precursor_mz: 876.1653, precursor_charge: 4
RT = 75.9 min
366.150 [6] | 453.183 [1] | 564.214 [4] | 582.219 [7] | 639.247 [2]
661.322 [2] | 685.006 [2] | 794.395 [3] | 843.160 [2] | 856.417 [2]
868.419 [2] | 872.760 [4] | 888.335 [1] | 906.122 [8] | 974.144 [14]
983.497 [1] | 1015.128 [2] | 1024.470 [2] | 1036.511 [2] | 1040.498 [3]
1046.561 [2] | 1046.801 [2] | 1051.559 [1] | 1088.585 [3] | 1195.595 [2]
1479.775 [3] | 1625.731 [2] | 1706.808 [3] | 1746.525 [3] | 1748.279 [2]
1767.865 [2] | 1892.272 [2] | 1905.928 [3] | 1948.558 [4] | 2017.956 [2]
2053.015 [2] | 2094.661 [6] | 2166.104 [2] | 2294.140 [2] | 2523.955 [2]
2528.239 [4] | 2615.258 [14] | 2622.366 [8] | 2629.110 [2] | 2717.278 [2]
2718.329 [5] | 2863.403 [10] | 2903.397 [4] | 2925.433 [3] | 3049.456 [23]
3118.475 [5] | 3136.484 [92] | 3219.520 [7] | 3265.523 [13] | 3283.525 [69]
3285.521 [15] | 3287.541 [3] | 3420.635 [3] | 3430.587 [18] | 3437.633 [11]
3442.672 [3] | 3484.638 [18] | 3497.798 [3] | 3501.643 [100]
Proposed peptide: AFM(ox)SEGFTSFSQIFHSSDLTIKDTFAEASQR (0.99)
Mods: oxidation on M3; Molecular formula: C155H229N39O52S; Calculated monoisotopic mass: 3500.6195 Da; Precursor mass error: +3.6 ppm; Explained intensity: 77%; Bonds covered: 17 of 30; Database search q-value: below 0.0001; Observed mass: 3500.632 Da; Order taken from the database: H15-D18, L19-K22, D23-F25, A26-R31
Assigned peaks: 366.150 (b3), 453.183 (b4), 564.214 (b5-18), 582.219 (b5), 639.247 (b6), 661.322 (y6), 685.006 (y18^3), 794.395 (y21^3), 906.122 (y24^3), 974.144 (y26^3), 1024.470 (y9), 1479.775 (y13), 1706.808 (y30-18^2), 1905.928 (y17), 2053.015 (y18), 2166.104 (y19), 2294.140 (y20), 2528.239 (y22), 2615.258 (y23), 2863.403 (y25), 2903.397 (y26-17), 3049.456 (y27), 3118.475 (y28-18), 3136.484 (y28), 3219.520 (y29-64), 3265.523 (y29-18), 3283.525 (y29), 3430.587 (y30), 3501.643 (p)

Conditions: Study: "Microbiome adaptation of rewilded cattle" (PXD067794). The analysed material came from Bos taurus. Sample details: material: feces; setting: rewilded free-ranging herd, forest and coastal foraging; extract: microbial cell protein, in-gel tryptic digest. The sample was digested using trypsin. Instrument of acquisition: timsTOF Pro.